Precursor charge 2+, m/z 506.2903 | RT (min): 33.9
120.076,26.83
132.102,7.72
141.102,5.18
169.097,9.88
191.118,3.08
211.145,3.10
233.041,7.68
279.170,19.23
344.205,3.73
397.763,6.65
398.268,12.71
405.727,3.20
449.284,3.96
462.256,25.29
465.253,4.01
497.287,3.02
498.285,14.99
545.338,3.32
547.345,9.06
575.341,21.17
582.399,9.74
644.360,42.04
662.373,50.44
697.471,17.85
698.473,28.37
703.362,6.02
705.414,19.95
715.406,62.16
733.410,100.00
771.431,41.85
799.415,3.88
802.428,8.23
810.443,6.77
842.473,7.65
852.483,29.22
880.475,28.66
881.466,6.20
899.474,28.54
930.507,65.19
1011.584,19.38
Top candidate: RPAHISAFL
Est. probability: 0.99
Runners-up: none found
Theoretical neutral mass: 1010.5661 Da; Backbone bonds with an ion: 5 of 8; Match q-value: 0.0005; Protein: Succinate dehydrogenase [ubiquinone] cytochrome b small subunit, mitochondrial (SDHD, O14521); Position in protein: 27-35; Measured neutral mass: 1010.566 Da; Residues whose order the peaks leave open: R1-H4
Explained peaks: 733.410 = b7 | 715.406 = b7-H2O | 662.373 = b6 | 644.360 = b6-H2O | 852.483 = a8 | 880.475 = b8 | 462.256 = b4 | 575.341 = b5 | 705.414 = a7 | 279.170 = y2 | 169.097 = internal PA | 547.345 = a5 | 132.102 = y1 | 141.102 = internal PA-CO | 497.287 = p-H2O^2+

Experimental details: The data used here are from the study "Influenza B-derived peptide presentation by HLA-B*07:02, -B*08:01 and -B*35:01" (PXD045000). The sample comes from Homo sapiens. Cryomilled cell lysis, HLA-I immunoaffinity purification with W6/32, acid elution, RP-HPLC fractionation pooled into 9 pools, iRT peptides spiked; DDA LC-MS/MS on Q Exactive Plus. No digest: the peptides were measured without adding a protease.